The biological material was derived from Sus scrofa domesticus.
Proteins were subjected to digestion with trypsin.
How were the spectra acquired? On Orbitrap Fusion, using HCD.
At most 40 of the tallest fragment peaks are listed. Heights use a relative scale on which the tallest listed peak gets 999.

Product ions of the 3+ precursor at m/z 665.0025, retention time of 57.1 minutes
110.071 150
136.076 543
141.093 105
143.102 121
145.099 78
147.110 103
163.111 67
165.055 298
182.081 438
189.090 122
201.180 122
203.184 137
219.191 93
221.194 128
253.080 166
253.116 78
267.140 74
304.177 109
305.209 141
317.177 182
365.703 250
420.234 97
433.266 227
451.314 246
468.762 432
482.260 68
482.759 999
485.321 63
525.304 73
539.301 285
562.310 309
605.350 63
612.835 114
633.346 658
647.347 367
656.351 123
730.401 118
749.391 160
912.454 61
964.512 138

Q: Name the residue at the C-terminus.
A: Y, tyrosine.

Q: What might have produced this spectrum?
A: (itraq8)-QEAPPHIFSISDNAY, probability 99%

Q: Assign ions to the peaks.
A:
  110.071 immonium H
  136.076 immonium Y
  182.081 y1+
  253.116 y2+
  305.209 tag ion
  433.266 b1+
  482.759 b6++
  539.301 b7++
  562.310 b2+
  605.350 a3+
  612.835 b8++
  633.346 b3+
  647.347 b9-H2O++
  656.351 b9++
  730.401 b4+
  964.512 b6+

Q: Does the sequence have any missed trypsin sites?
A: It has none.

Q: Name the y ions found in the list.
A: y1 and y2.

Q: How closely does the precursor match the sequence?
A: Referenced to the computed m/z of 665.0038, the error is -1.9 ppm.